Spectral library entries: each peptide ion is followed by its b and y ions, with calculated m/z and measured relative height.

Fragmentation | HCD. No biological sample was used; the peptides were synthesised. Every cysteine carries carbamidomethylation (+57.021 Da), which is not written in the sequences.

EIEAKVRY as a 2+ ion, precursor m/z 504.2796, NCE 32
182.081 [769] [y1]
243.134 [240] [b2]
338.182 [200] [y2]
383.216 [140] [y6++]
413.743 [200] [b7++]
437.251 [250] [y3]
565.346 [310] [y4]
636.383 [619] [y5]
765.425 [999] [y6]

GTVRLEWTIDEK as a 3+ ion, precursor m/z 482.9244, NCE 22
147.113 [40] [y1]
159.076 [170] [b2]
207.627 [20] [b4++]
252.637 [60] [y4++]
258.145 [90] [b3]
264.169 [10] [b5++]
276.155 [240] [y2]
303.161 [140] [y5++]
328.690 [170] [b6++]
391.182 [220] [y3]
396.200 [180] [y6++]
414.246 [60] [b4]
421.730 [180] [b7++]
472.253 [170] [b8++]
504.266 [470] [y4]
527.330 [80] [b5]
586.309 [40] [b10++]
595.314 [180] [y9++]
605.314 [599] [y5]
644.848 [999] [y10++]
656.373 [500] [b6]
695.372 [60] [y11++]
791.393 [330] [y6]
842.452 [170] [b7]
920.436 [10] [y7]
943.500 [60] [b8]

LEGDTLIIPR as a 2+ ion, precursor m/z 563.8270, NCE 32
175.119 [50] [y1]
243.134 [310] [b2]
272.172 [250] [y2]
300.155 [40] [b3]
385.256 [210] [y3]
415.182 [50] [b4]
498.340 [300] [y4]
516.230 [40] [b5]
611.424 [190] [y5]
629.314 [40] [b6]
712.472 [290] [y6]
742.398 [10] [b7]
827.499 [80] [y7]
884.520 [999] [y8]
1013.563 [240] [y9]

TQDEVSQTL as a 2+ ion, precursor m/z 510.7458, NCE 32
132.102 [739] [y1]
230.114 [849] [b2]
233.150 [999] [y2]
345.140 [460] [b3]
361.208 [50] [y3]
474.183 [849] [b4]
573.251 [450] [b5]
660.284 [180] [b6]

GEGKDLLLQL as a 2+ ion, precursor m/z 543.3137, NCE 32
132.102 [150] [y1]
187.071 [90] [b2]
260.160 [190] [y2]
357.195 [20] [b7++]
372.188 [40] [b4]
373.245 [40] [y3]
413.737 [20] [b8++]
487.215 [100] [b5]
600.299 [300] [b6]
713.383 [999] [b7]
826.467 [420] [b8]
899.556 [40] [y8]
954.525 [50] [b9]